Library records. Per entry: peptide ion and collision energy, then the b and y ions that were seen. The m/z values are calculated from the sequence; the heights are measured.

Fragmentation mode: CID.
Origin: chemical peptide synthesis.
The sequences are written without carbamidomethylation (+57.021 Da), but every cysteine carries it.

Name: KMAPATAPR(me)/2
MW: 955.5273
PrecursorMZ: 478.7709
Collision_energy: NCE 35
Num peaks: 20
189.135 30 y_1
214.620 50 b_4^2
260.143 80 b_2
286.187 70 y_2
313.685 250 y_6^2
331.180 240 b_3
336.181 10 b_7^2
349.203 110 y_7^2
357.224 100 y_3
414.723 30 y_8^2
428.233 20 b_4
458.272 90 y_4
499.270 20 b_5
529.309 70 y_5
600.317 30 b_6
626.362 999 y_6
671.354 30 b_7
697.399 649 y_7
768.407 20 b_8
828.440 629 y_8

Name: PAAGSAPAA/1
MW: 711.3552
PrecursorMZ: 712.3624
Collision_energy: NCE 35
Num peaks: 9
240.134 84 b_3
258.145 179 y_3
297.156 95 b_4
384.188 147 b_5
455.225 999 b_6
473.235 168 y_6
544.273 116 y_7
552.278 105 b_7
623.315 305 b_8

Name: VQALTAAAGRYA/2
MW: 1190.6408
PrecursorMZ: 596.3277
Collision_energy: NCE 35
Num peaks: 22
228.134 160 b_2
253.118 190 y_2
299.171 220 b_3
390.704 20 y_8^2
409.219 110 y_3
412.255 130 b_4
466.241 609 y_4
470.272 390 b_10^2
513.303 100 b_5
537.278 789 y_5
546.793 60 y_11^2
551.804 999 b_11^2
584.340 180 b_6
608.315 460 y_6
655.377 150 b_7
679.352 390 y_7
726.414 240 b_8
780.400 559 y_8
783.436 60 b_9
893.484 180 y_9
939.537 490 b_10
964.521 460 y_10

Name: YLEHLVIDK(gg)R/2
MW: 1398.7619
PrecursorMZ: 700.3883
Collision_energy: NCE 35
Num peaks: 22
277.155 30 b_2
378.208 10 b_6^2
406.197 60 b_3
417.257 999 y_2
429.264 40 y_6^2
497.793 210 y_7^2
532.284 230 y_3
543.256 150 b_4
562.315 110 y_8^2
613.332 30 b_9^2
618.857 100 y_9^2
645.368 350 y_4
656.340 400 b_5
744.436 639 y_5
755.409 300 b_6
857.520 420 y_6
868.493 120 b_7
983.520 529 b_8
994.579 150 y_7
1123.622 50 y_8
1225.658 30 b_9
1236.706 20 y_9

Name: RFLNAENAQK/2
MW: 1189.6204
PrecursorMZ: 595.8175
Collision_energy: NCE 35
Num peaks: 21
275.171 109 y_2
304.177 54 b_2
346.208 164 y_3
366.195 91 b_6^2
417.261 218 b_3
423.217 127 b_7^2
444.233 54 y_8^2
458.735 726 b_8^2
460.251 490 y_4
522.765 18 b_9^2
531.304 309 b_4
589.294 91 y_5
602.341 236 b_5
660.331 91 y_6
731.383 999 b_6
774.374 73 y_7
845.426 618 b_7
887.458 54 y_8
916.464 999 b_8
1034.526 109 y_9
1044.522 981 b_9